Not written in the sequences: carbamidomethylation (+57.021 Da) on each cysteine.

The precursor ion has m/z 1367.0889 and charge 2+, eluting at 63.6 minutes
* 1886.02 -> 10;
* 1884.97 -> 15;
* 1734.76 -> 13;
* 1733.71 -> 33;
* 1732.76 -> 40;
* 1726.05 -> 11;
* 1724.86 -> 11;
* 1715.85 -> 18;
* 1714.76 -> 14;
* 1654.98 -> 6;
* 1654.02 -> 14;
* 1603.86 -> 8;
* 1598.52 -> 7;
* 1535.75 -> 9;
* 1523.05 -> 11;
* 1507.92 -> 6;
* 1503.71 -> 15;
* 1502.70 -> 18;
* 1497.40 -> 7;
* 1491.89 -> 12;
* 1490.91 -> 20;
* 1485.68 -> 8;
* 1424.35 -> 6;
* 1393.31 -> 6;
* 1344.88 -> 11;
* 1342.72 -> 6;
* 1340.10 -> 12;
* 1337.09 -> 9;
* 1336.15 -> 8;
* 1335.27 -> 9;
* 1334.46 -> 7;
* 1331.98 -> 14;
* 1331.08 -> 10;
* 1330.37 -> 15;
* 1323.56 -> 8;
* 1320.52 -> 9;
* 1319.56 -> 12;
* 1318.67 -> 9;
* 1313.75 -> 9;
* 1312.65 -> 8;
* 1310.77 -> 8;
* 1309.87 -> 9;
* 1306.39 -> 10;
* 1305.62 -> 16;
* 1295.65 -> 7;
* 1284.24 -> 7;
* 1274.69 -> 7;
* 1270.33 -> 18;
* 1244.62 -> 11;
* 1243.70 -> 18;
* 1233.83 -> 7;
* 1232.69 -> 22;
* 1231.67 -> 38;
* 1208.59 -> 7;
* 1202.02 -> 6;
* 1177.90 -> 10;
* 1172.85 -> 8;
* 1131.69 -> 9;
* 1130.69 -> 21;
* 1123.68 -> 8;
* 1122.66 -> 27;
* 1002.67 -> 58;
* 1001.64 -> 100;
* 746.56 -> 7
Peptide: MTEQPMMCAYCVTEPSAGSDVAGIK (prob. 90%)
Modifications: only the fixed ones; Formula: C112H181N29O40S5; Theoretical neutral mass: 2732.1624 Da; Mass error: +0.3 ppm; Backbone bonds with an ion: 9 of 24; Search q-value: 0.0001; Protein's organism: Rattus norvegicus
Assigned peaks: y11 1001.64, y11 M+1 1002.67, b14 1732.76, y13 1231.67, b14 M+1 1733.71, y21^2 1122.66, y13 M+1 1232.69, y12 1130.69, y15 1490.91, b10 1243.70, b12 1502.70, y18 1884.97, b12 M+1 1503.71, b14-H2O 1714.76, y16 1654.02, y15 M+1 1491.89, y17 M+1 1726.05, y17 1724.86, b10 M+1 1244.62, y18 M+1 1886.02, y12 M+1 1131.69, y14-NH3 1313.75, b12-NH3 1485.68, b13 1603.86, y8 746.56, y16 M+1 1654.98

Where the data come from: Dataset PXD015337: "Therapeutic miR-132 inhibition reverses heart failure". Source organism: Rattus norvegicus. Digestion enzyme: trypsin. Spectra were acquired on Orbitrap Fusion Lumos. The fragment scans are low resolution (about ±0.5 m/z).